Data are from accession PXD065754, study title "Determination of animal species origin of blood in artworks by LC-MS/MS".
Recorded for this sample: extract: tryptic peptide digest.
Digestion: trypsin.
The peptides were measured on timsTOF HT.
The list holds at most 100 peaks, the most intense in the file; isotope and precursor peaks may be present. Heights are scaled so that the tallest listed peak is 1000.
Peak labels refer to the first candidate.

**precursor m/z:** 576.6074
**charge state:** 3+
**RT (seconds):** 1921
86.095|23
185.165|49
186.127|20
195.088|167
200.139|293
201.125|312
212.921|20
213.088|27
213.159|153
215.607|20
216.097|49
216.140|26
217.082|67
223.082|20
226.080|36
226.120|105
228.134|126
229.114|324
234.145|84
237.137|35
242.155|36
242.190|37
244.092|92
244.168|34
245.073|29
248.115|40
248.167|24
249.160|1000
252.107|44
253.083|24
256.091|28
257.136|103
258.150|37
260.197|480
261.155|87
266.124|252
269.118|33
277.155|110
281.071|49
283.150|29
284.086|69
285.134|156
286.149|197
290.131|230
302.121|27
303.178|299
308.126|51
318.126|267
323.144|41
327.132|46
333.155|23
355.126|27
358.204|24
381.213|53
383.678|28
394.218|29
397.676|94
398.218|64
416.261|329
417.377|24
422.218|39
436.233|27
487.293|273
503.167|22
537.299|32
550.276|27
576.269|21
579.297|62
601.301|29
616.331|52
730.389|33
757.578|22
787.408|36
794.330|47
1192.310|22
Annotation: 303.178 y2, 416.261 y3, 487.293 y4, 616.331 y5, 730.389 y6, 787.408 y7, 228.134 b2, 422.218 b4, 550.276 b5, 333.155 b6(2+), 794.330 b7, 397.676 b7(2+), 286.149 y2-NH3, 200.139 a2, 394.218 a4, 266.124 int. AGH, 86.095 imm(L/I)
Assignment: (cam)-VAGHQDEFGNEALQR (moderate, 65%) or none of these (very weak, 35%)